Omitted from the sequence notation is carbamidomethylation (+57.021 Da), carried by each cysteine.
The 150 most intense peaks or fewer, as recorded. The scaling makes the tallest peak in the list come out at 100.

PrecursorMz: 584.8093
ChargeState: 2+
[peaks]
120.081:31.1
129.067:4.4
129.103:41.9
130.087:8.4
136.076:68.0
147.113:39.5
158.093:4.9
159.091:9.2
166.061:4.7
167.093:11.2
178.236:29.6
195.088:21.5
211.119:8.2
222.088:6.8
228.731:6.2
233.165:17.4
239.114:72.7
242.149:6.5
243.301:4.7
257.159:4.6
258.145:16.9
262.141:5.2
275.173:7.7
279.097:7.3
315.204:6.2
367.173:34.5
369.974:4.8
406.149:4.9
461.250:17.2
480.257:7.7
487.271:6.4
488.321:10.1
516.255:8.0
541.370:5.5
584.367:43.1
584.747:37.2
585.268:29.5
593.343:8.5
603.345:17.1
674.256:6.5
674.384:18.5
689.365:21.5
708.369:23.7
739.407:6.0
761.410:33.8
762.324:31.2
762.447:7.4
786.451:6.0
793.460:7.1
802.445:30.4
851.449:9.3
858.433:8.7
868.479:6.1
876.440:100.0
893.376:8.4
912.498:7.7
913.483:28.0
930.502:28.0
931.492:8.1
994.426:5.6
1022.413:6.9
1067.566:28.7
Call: THQILDWQK (confidence 99%)
Modifications: none; Elemental formula: C53H81N15O15; Theoretical neutral mass: 1167.6037 Da; Backbone bonds with an ion: 8 of 8; Taxon: Trichoplusia ni; Neutral mass: 1167.604 Da; Order taken from the database: none
Annotation: y1+ 147.113; y2+ 275.173; y3+ 461.250; y5+ 689.365; y6+ 802.445; y7+ 930.502; y8+ 1067.566; b2+ 239.114; b3+ 367.173; b4+ 480.257; b5+ 593.343; b6+ 708.369; y1-H2O+ 129.103; y1-NH3+ 130.087; y2-H2O+ 257.159; y2-NH3+ 258.145; y7-H2O+ 912.498; y7-NH3+ 913.483; b7-H2O+ 876.440; a2+ 211.119; QI internal 242.149; immonium W 159.091

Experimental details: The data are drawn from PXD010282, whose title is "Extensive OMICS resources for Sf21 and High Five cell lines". Organisms in this study: Spodoptera frugiperda and Trichoplusia ni. Sample details: strain: High Five; material: cells; extract: tryptic peptides, high pH reversed-phase prefractionated; method: MaxQuant Andromeda peak list, HCD FTMS. Proteins were cut into peptides with trypsin. Where isotope peaks gave a fragment's charge, it was converted to its singly charged m/z.